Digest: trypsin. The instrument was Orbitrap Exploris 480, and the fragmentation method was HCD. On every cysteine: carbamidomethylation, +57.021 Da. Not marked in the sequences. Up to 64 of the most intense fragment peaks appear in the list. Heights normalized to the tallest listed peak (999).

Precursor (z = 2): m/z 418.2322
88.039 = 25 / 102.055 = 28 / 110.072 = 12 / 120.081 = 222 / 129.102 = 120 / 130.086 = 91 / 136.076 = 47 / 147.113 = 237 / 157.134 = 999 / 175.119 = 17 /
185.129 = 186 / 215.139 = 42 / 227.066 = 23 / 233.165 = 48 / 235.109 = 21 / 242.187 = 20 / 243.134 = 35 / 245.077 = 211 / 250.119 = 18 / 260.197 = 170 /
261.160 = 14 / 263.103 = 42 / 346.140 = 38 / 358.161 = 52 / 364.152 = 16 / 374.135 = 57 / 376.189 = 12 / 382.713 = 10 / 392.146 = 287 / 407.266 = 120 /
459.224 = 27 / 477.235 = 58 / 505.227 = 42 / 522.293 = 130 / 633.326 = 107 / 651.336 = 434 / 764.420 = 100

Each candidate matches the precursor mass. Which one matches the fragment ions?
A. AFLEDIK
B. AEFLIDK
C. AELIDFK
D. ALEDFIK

The answer is D.

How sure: very strong, 99%
Peak assignments: 88.039 immonium D; 102.055 immonium E; 120.081 immonium F; 129.102 y_1-H2O; 130.086 y_1-NH3; 147.113 y_1; 157.134 a_2; 185.129 b_2; 215.139 LE-CO internal; 227.066 ED-H2O internal; 233.165 FI-CO internal; 235.109 DF-CO internal; 242.187 y_2-H2O; 243.134 LE internal; 245.077 ED internal; 260.197 y_2; 261.160 FI internal; 263.103 DF internal; 358.161 LED internal; 374.135 EDF-H2O internal; 376.189 DFI internal; 382.713 y_6^2; 392.146 EDF internal; 407.266 y_3; 505.227 LEDF internal; 522.293 y_4; 633.326 y_5-H2O; 651.336 y_5; 764.420 y_6